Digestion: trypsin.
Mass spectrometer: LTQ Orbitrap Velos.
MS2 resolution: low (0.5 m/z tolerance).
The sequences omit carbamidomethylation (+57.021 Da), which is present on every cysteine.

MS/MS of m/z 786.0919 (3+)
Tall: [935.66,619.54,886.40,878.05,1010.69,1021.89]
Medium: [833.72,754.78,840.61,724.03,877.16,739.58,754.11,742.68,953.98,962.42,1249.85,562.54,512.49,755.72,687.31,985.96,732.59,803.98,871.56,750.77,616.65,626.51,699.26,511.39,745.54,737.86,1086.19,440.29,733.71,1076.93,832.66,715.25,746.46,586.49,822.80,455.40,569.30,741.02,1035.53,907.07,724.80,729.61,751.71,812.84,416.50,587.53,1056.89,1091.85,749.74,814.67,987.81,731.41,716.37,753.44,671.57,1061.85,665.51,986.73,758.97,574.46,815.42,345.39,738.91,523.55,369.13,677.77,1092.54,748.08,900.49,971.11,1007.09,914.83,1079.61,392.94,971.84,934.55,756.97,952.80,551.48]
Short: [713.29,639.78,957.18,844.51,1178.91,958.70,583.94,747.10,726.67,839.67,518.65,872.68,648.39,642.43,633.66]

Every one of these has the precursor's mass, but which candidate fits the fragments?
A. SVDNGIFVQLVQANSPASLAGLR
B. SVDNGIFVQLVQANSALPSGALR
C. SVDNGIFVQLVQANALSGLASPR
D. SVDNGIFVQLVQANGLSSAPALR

Choice A (SVDNGIFVQLVQANSPASLAGLR).

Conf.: 0.99
Fragment annotation:
345.39 y3
511.39 y5-H2O
687.31 y7
699.26 y14++
812.84 y16++
871.56 y9
872.68 y9 M+1
886.40 y17++
971.11 y19++ or b19++
1091.85 b22++